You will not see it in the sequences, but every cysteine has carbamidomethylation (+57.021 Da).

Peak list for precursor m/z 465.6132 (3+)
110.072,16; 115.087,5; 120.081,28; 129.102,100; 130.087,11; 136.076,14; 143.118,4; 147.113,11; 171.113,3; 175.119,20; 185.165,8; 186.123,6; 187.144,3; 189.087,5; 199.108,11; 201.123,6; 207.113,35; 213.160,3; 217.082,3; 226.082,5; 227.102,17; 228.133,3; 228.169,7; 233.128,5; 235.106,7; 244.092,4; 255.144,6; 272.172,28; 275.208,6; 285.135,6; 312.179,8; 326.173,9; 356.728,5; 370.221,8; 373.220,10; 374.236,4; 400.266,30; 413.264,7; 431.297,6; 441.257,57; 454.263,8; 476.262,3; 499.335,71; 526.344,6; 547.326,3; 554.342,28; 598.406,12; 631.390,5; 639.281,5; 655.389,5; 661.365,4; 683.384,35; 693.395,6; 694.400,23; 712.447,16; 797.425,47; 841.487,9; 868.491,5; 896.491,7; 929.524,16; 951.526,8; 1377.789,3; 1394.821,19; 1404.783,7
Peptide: RVNALENVVKPR, probability 99%
PTMs: none | Elemental formula: C60H107N21O17 | Calculated monoisotopic mass: 1393.8154 Da | Precursor error: +1.7 ppm | Explained intensity: 52% | Bond coverage: 9 of 11 | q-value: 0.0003 | Observed mass: 1393.818 Da
What each peak is:
110.072,16 unknown; 115.087,5 unknown; 120.081,28 b2-NH3(2+); 129.102,100 unknown; 130.087,11 unknown; 136.076,14 unknown; 143.118,4 unknown; 147.113,11 unknown; 171.113,3 unknown; 175.119,20 y1; 185.165,8 unknown; 186.123,6 unknown; 187.144,3 unknown; 189.087,5 unknown; 199.108,11 unknown; 201.123,6 unknown; 207.113,35 unknown; 213.160,3 unknown; 217.082,3 unknown; 226.082,5 int(EN-H2O); 227.102,17 unknown; 228.133,3 unknown; 228.169,7 int(VK); 233.128,5 unknown; 235.106,7 unknown; 244.092,4 int(EN); 255.144,6 y2-NH3; 272.172,28 y2; 275.208,6 unknown; 285.135,6 unknown; 312.179,8 unknown; 326.173,9 unknown; 356.728,5 y6(2+); 370.221,8 b3; 373.220,10 unknown; 374.236,4 unknown; 400.266,30 y3; 413.264,7 a4; 431.297,6 unknown; 441.257,57 b4; 454.263,8 unknown; 476.262,3 unknown; 499.335,71 y4; 526.344,6 a5; 547.326,3 unknown; 554.342,28 b5; 598.406,12 y5; 631.390,5 unknown; 639.281,5 unknown; 655.389,5 a6; 661.365,4 unknown; 683.384,35 b6; 693.395,6 unknown; 694.400,23 unknown; 712.447,16 y6; 797.425,47 b7; 841.487,9 y7; 868.491,5 unknown; 896.491,7 b8; 929.524,16 unknown; 951.526,8 unknown; 1377.789,3 unknown; 1394.821,19 parent; 1404.783,7 unknown

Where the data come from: The sample was sourced from Brachypodium distachyon. Digestion protease: trypsin. MS instrument: Q Exactive HF. The peak lists were processed by MaxQuant, which moves fragments of known charge to their 1+ m/z.